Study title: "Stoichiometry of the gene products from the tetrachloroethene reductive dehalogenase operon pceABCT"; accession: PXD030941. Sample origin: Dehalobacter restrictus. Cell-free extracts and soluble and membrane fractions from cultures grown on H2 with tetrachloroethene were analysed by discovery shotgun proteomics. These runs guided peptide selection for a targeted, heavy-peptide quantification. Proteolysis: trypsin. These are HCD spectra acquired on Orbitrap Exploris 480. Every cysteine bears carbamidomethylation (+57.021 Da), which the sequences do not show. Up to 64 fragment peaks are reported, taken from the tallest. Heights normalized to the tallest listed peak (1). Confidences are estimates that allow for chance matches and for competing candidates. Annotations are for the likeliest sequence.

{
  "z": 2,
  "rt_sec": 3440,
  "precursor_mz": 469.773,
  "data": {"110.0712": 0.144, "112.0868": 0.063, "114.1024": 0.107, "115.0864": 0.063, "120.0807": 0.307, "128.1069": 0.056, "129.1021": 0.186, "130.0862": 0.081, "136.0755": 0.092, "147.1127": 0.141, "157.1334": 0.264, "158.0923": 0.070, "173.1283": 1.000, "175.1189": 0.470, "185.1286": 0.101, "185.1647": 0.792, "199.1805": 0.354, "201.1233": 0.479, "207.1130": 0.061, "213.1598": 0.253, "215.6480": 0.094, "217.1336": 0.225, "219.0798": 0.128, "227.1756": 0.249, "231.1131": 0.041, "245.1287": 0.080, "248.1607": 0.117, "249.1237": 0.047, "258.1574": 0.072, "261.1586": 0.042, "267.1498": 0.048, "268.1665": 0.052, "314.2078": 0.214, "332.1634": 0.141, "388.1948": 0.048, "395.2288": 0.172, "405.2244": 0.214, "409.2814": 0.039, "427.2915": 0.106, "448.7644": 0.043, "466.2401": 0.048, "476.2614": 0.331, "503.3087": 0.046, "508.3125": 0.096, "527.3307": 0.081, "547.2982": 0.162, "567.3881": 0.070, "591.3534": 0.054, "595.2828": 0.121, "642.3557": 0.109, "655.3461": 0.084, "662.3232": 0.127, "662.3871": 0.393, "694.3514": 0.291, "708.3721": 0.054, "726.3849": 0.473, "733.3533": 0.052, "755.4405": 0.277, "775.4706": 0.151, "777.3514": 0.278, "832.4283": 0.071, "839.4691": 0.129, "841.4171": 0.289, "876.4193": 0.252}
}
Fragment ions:
  147.1127 y1
  248.1607 y2
  395.2288 y3
  508.3125 y4
  655.3461 y5
  726.3849 y6
  839.4691 y7
  213.1598 b2
  129.1021 y1-H2O
  130.0862 y1-NH3
  591.3534 y5-CH4SO
  662.3871 y6-CH4SO
  708.3721 y6-H2O
  775.4706 y7-CH4SO
  185.1647 a2
  332.1634 int. LAM[Oxidation]
  120.0807 immonium F
Ranked matches:
1) VLAM[Oxidation]IFTK (0.99)
PTMs: oxidation on M4; Intensity explained: 32%; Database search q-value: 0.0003; Taxon: Dehalobacter restrictus